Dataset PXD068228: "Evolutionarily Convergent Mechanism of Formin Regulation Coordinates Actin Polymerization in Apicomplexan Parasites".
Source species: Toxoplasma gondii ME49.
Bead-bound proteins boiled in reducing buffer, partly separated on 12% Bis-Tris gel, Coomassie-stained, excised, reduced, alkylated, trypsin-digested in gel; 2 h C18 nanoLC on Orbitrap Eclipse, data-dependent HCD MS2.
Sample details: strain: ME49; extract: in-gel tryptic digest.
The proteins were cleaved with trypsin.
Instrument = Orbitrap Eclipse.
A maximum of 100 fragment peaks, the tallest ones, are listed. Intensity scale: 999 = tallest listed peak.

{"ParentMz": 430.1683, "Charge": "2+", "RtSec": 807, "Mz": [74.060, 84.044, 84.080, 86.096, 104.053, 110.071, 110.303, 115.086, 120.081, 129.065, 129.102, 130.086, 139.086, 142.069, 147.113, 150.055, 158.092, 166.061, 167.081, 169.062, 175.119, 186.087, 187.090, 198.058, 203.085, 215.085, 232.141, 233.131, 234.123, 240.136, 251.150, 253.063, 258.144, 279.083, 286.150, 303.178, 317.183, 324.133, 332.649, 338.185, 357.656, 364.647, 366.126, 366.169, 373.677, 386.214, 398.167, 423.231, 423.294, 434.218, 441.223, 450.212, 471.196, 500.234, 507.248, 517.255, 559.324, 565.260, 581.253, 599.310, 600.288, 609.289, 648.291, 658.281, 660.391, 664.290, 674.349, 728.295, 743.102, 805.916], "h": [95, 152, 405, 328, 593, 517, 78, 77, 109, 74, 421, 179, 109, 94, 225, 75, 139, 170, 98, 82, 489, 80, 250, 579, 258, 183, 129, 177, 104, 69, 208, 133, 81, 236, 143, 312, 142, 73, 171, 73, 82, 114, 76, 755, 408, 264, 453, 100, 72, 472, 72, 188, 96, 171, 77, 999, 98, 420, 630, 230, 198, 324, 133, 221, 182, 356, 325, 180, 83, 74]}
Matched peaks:
104.053 immonium M
158.092 y1-NH3+
175.119 y1+
215.085 b2-CH4SO+
232.141 y2+
279.083 b2+
286.150 y3-NH3+
303.178 y3+
332.649 y6-CH4SO++
364.647 y6++
398.167 p-CH4SO++
434.218 y4+
517.255 y5-CH4SO+
581.253 y5+
664.290 y6-CH4SO+
728.295 y6+
Rank 1: MM(ox)M(ox)MAGR (65%); MM(ox)MM(ox)AGR (30%)
Too few site-determining ions to place the modification firmly.
Species: Toxoplasma gondii